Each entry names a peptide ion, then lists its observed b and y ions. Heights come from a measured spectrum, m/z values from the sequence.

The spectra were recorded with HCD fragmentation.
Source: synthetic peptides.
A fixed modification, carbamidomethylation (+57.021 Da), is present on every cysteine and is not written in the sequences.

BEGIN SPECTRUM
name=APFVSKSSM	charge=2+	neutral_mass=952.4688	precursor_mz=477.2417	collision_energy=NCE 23
mz;Relative;Annotation
150.058;5;y1
169.097;20;b2
237.090;2;y2
316.166;13;b3
393.197;14;y7^2
402.716;2;b8^2
415.234;7;b4
441.723;100;y8^2
452.217;3;y4
502.266;2;b5
539.249;31;y5
638.318;26;y6
717.393;1;b7
785.386;48;y7
804.425;3;b8
882.439;3;y8
END SPECTRUM

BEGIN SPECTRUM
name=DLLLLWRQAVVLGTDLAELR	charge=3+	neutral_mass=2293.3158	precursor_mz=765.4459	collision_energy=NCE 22
mz;Relative;Annotation
175.119;4;y1
229.118;6;b2
288.203;6;y2
342.202;10;b3
417.246;9;y3
455.286;11;b4
488.283;11;y4
494.277;14;y9^2
519.808;8;b8^2
543.811;6;y10^2
555.327;40;b9^2
568.370;7;b5
593.346;2;y11^2
601.367;8;y5
604.861;68;b10^2
654.395;76;b11^2
710.937;20;b12^2
716.394;14;y6
739.448;13;b13^2
754.450;2;b6
770.944;4;y14^2
789.972;5;b14^2
817.441;23;y7
847.485;3;b15^2
863.984;15;y15^2
874.463;100;y8
910.551;3;b7
920.526;16;y16^2
977.068;10;y17^2
987.547;30;y9
1004.067;2;b18^2
1033.610;5;y18^2
1038.609;1;b8
1086.615;21;y10
1109.647;15;b9
1185.684;2;y11
1208.715;24;b10
1307.783;25;b11
1420.867;2;b12
END SPECTRUM

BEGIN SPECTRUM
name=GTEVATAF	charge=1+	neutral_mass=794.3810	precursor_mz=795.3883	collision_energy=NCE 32
mz;Relative;Annotation
159.076;37;b2
166.086;15;y1
237.123;25;y2
288.119;100;b3
387.187;60;b4
458.225;31;b5
559.272;32;b6
END SPECTRUM

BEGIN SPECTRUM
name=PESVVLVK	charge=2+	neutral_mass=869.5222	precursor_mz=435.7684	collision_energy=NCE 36
mz;Relative;Annotation
147.113;100;y1
227.103;80;b2
246.181;67;y2
314.135;65;b3
359.265;49;y3
413.203;73;b4
458.334;22;y4
512.271;52;b5
557.402;6;y5
625.356;7;b6
644.434;29;y6
773.477;27;y7
END SPECTRUM

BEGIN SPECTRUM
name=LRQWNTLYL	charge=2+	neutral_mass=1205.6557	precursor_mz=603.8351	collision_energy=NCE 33
mz;Relative;Annotation
132.102;11;y1
270.192;5;b2
295.165;52;y2
349.690;4;b5^2
398.251;4;b3
400.214;20;b6^2
456.756;2;b7^2
584.330;7;b4
698.373;17;b5
799.421;65;b6
912.505;100;b7
1075.568;16;b8
END SPECTRUM

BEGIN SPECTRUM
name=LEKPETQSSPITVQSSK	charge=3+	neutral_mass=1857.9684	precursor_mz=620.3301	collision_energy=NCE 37
mz;Relative;Annotation
147.113;8;y1
225.121;1;y4^2
234.145;11;y2
243.134;27;b2
321.177;29;y3
349.690;3;b6^2
413.719;3;b7^2
430.248;25;y8^2
449.235;38;y4
517.280;1;y10^2
548.304;29;y5
597.324;6;b5
649.352;100;y6
656.343;2;b12^2
696.354;3;y13^2
698.372;7;b6
744.881;2;y14^2
762.436;31;y7
808.928;2;y15^2
826.430;6;b7
859.488;73;y8
913.463;3;b8
946.520;8;y9
1000.495;6;b9
1033.552;8;y10
1262.659;1;y12
END SPECTRUM

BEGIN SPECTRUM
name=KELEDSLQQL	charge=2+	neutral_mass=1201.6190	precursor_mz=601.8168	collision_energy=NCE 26
mz;Relative;Annotation
132.102;11;y1
258.145;3;b2
260.160;40;y2
351.669;2;b6^2
371.229;6;b3
388.219;6;y3
408.211;11;b7^2
472.240;21;b8^2
500.271;13;b4
536.269;22;b9^2
588.335;1;y5
615.298;16;b5
702.330;35;b6
815.415;86;b7
943.473;100;b8
945.489;2;y8
1071.532;22;b9
END SPECTRUM

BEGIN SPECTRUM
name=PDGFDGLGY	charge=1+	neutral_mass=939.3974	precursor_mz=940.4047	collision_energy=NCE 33
mz;Relative;Annotation
182.081;3;y1
213.087;35;b2
239.103;8;y2
270.108;60;b3
352.187;3;y3
417.177;33;b4
524.235;3;y5
532.204;100;b5
589.225;26;b6
671.304;3;y6
702.309;19;b7
759.331;9;b8
END SPECTRUM

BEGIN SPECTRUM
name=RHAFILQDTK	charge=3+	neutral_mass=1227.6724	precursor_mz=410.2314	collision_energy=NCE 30
mz;Relative;Annotation
147.113;17;y1
147.587;7;b2^2
183.106;12;b3^2
248.160;57;y2
256.640;20;b4^2
294.167;26;b2
302.669;5;y5^2
313.182;10;b5^2
363.187;22;y3
365.204;60;b3
369.724;3;b6^2
491.246;24;y4
512.273;100;b4
604.330;74;y5
625.357;50;b5
717.414;24;y6
738.441;11;b6
END SPECTRUM

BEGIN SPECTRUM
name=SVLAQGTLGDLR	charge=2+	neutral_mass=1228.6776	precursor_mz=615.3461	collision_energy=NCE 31
mz;Relative;Annotation
175.119;8;y1
187.108;73;b2
288.203;65;y2
300.192;58;b3
371.229;15;b4
403.230;4;y3
430.235;6;y8^2
460.251;21;y4
465.754;2;y9^2
499.287;2;b5
522.296;2;y10^2
556.309;2;b6
573.336;15;y5
674.383;16;y6
731.405;100;y7
859.463;63;y8
930.500;71;y9
1043.584;29;y10
END SPECTRUM